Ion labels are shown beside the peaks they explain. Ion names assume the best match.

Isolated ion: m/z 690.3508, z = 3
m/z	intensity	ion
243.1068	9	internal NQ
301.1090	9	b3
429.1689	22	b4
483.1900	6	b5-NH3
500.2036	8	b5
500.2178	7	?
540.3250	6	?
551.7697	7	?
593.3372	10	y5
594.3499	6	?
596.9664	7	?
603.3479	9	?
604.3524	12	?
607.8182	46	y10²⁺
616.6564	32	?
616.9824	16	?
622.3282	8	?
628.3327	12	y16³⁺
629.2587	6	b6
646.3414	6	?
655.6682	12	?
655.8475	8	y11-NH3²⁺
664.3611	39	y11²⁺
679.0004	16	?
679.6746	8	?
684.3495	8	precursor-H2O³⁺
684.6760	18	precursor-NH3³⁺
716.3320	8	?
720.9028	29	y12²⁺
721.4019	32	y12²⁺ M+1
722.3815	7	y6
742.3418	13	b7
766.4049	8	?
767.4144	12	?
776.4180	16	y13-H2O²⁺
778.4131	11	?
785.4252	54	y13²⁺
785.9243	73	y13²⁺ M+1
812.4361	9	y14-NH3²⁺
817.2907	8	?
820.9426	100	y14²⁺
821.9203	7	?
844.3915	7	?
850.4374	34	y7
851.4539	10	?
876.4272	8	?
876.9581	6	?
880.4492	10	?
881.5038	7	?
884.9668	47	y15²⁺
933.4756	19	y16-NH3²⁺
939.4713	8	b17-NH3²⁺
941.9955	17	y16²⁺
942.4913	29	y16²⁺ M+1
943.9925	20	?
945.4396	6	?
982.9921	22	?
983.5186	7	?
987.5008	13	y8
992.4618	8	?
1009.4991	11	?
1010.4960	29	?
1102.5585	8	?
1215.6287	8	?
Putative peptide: DANQAEILLNHQEAYLAR
Confidence: 0.99
Modified residues: none
Chemical formula: C89H141N27O30
Calculated monoisotopic mass: 2068.0338 Da
Precursor mass error: -1.5 ppm
Neutral mass: 2068.031 Da

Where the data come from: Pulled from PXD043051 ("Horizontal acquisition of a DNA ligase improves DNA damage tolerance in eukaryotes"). The sample analysed here came from Adineta vaga. Protease for the digest: trypsin. The mass spectrometer was timsTOF Pro.